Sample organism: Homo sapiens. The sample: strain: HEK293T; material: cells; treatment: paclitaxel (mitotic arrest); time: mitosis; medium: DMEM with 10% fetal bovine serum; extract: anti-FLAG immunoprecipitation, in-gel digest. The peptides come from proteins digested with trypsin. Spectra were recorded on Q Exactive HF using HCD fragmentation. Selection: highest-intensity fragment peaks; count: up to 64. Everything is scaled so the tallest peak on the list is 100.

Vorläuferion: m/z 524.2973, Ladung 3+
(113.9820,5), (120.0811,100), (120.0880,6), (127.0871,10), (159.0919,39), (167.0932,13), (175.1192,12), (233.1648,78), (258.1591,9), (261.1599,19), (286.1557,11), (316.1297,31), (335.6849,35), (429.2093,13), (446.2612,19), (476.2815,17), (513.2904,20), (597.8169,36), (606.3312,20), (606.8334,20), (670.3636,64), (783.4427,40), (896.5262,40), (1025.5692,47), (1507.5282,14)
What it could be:
1) LFVWEILH[Carbamidomethyl]STIR, 90%
Modified residues: carbamidomethylation on H8
Monoisotopic mass: 1569.8667 Da
Intensity explained: 89%
Species: Homo sapiens
Precursor neutral mass: 1569.870 Da
Residues the ladder does not order: L1-F2, S9-I11
Peaks accounted for: 120.0811: imm. F | 159.0919: imm. W | 175.1192: y1 | 233.1648: a2 | 258.1591: internal-VW-CO | 261.1599: b2 | 286.1557: internal-VW | 316.1297: internal-WE | 335.6849: y5^2 | 476.2815: y4 | 513.2904: y8^2 | 597.8169: y9-NH3^2 | 606.3312: y9^2 | 606.8334: y9^2 isotope | 670.3636: y5 | 783.4427: y6 | 896.5262: y7 | 1025.5692: y8